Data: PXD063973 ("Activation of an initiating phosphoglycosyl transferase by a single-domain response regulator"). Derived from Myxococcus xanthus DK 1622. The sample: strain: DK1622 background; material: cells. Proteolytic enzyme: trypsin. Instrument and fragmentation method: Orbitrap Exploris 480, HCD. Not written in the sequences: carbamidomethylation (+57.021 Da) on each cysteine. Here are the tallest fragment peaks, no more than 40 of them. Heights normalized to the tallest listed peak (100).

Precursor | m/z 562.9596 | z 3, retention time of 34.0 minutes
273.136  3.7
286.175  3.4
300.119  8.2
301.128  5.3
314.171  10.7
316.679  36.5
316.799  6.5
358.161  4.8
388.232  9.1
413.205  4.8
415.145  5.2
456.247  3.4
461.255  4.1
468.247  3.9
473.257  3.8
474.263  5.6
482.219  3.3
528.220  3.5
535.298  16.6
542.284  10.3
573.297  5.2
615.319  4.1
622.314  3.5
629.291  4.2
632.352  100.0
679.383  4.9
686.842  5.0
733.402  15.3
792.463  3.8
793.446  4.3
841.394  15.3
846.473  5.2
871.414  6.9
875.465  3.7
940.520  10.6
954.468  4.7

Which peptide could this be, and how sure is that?
AIELDPSDLTPFVNR
Est. probability: 99%

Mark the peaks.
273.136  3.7 unassigned
286.175  3.4 a_3
300.119  8.2 internal DPS
301.128  5.3 unassigned
314.171  10.7 b_3
316.679  36.5 y_5++
316.799  6.5 unassigned
358.161  4.8 internal ELD
388.232  9.1 y_3
413.205  4.8 internal LDPS
415.145  5.2 internal DPSD
456.247  3.4 unassigned
461.255  4.1 unassigned
468.247  3.9 unassigned
473.257  3.8 unassigned
474.263  5.6 unassigned
482.219  3.3 unassigned
528.220  3.5 unassigned
535.298  16.6 y_4
542.284  10.3 b_5
573.297  5.2 y_10++
615.319  4.1 y_5-NH3
622.314  3.5 unassigned
629.291  4.2 unassigned
632.352  100.0 y_5
679.383  4.9 unassigned
686.842  5.0 unassigned
733.402  15.3 y_6
792.463  3.8 unassigned
793.446  4.3 unassigned
841.394  15.3 b_8
846.473  5.2 y_7
871.414  6.9 unassigned
875.465  3.7 unassigned
940.520  10.6 unassigned
954.468  4.7 b_9

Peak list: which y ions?
y3, y4, y5, y6, y7 and y10.

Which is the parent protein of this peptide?
Tetratricopeptide repeat protein (MXAN_2461, Q1D9J2), residues 158 to 172.

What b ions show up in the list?
b3, b5, b8 and b9.

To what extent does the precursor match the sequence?
Calculation gives m/z 562.9614, hence an error of -3.2 ppm.